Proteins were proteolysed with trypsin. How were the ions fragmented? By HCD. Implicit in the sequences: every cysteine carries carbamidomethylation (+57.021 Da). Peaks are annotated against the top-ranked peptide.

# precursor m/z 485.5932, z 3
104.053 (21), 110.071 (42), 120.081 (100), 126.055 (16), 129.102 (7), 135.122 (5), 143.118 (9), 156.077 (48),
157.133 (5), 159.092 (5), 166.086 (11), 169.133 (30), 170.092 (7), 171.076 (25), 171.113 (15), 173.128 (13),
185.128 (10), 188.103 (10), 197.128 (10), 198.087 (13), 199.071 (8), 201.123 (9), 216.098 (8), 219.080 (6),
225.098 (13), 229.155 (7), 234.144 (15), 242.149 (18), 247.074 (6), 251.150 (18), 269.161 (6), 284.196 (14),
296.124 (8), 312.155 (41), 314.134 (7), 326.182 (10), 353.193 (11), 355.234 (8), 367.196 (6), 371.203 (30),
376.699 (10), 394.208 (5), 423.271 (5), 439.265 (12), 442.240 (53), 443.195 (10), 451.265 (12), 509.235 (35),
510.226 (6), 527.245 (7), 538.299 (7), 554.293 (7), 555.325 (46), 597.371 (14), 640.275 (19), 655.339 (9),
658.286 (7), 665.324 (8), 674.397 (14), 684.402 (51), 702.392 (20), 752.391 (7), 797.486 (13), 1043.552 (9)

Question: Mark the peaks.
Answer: y2 +SK at 234.14 | y3 +H at 371.20 | y5 +IL at 597.37 | y6 +S at 684.40 | y7 +L at 797.49 | y9 +DM at 1043.55 | b2 +QS at 216.10 | b5 +PVD at 527.25 | b6 +M at 658.29 | y1-H2O at 129.10 | y3-H2O at 353.19 | y12-NH3++ at 655.34 | b2-H2O at 198.09 | b2-NH3 at 199.07 | b3-NH3 at 296.12 | b4-H2O at 394.21 | b5-H2O at 509.24 | b6-H2O at 640.28 | a2 at 188.10 | internal PVD at 312.16 | internal PVDM at 443.20 | internal SILH at 451.27 | imm(M) at 104.05 | imm(H) at 110.07

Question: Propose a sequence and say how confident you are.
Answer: QSPVDMLSILHSK
Reliability: confident

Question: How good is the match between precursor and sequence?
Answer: The mass error is -1.5 ppm, as the calculated m/z is 485.5939.